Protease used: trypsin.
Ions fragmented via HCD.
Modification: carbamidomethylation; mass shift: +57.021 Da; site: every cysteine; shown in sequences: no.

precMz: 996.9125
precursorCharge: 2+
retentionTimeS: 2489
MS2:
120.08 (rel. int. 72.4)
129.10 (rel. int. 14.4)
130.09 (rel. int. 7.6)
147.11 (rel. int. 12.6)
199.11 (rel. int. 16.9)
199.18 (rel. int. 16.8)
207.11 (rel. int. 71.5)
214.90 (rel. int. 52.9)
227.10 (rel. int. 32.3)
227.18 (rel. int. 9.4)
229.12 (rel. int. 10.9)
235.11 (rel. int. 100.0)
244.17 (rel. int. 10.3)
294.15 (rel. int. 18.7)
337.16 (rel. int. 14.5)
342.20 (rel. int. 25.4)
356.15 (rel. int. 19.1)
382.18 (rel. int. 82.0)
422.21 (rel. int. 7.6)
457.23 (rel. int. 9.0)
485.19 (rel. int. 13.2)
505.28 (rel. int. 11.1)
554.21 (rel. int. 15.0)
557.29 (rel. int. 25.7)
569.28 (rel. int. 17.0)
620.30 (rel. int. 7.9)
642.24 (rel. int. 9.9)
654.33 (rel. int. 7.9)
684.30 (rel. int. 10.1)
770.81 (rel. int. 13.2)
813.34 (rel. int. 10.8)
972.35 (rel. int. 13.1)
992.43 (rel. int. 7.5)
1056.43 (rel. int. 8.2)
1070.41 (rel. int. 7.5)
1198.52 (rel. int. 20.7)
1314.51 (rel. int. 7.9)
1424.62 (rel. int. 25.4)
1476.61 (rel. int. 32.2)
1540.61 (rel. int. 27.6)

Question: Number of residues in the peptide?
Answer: It has 16 residues.

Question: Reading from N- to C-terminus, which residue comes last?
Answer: Lysine, symbol K.

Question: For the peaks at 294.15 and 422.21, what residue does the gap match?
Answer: Spacing 128.06 -> glutamine (Q), residue mass 128.06.

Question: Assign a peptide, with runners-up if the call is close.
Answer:
1. SFFAPEEENEEDFQM(+15.99)K | near certain

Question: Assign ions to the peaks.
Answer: {"y1": 147.11, "y2": 294.15, "y3": 422.21, "y4": 569.28, "y5": 684.30, "y6": 813.34, "y8": 1056.43, "y10": 1314.51, "y12": 1540.61, "y12^2": 770.81, "b2": 235.11, "b3": 382.18, "y1-H2O": 129.10, "y1-NH3": 130.09, "y4-CH4SO": 505.28, "y5-CH4SO": 620.30, "y8-CH4SO": 992.43, "y12-CH4SO": 1476.61, "a2": 207.11, "int PE-CO": 199.11, "int PE": 227.10, "int PEE": 356.15, "int PEEE": 485.19, "imm(F)": 120.08}

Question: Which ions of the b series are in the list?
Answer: b2 and b3.